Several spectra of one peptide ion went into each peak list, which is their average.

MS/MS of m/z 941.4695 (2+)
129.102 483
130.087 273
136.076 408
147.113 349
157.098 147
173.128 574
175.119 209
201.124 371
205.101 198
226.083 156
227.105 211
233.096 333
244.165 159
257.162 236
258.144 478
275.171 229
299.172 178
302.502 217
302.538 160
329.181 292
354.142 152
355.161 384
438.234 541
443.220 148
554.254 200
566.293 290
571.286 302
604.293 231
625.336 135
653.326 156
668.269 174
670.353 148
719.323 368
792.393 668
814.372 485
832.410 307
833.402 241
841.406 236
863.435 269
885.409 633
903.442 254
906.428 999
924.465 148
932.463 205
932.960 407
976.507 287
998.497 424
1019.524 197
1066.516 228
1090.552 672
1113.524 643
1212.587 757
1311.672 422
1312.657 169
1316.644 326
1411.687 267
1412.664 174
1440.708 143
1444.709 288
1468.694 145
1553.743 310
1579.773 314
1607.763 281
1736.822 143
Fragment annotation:
147.113  y1 +K
275.171  y2 +Q
438.234  y3 +Y
566.293  y4 +Q
792.393  y6 +PE
863.435  y7 +A
976.507  y8 +I
1113.524  y9 +D[Cation:Na]
1212.587  y10 +V
1311.672  y11 +V
1553.743  y13 +NQ
841.406  y14 2+ +Q
201.124  b2 +SL
329.181  b3 +Q
443.220  b4 +N
571.286  b5 +Q
670.353  b6 +V
906.428  b8 +VD[Cation:Na]
1019.524  b9 +I
1090.552  b10 +A
1316.644  b12 +PE
1444.709  b13 +Q
1607.763  b14 +Y
129.102  y1-H2O
130.087  y1-NH3
257.162  y2-H2O
258.144  y2-NH3
832.410  y14-H2O 2+
554.254  b5-NH3
653.326  b6-NH3
173.128  a2
1579.773  a14
932.463  p-H2O 2+
932.960  p-NH3 2+
227.105  internal PE
355.161  internal PEQ
136.076  imm. Y
1312.657  y11 M+1
Possible peptides: {"SLQNQVVDIAPEQYQK, carrying a sodium ion in place of a proton (+21.982 Da) at an undetermined site": "99%"}
Organism: Escherichia coli

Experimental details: Sample species: Escherichia coli. For these spectra the fragmentation method was HCD.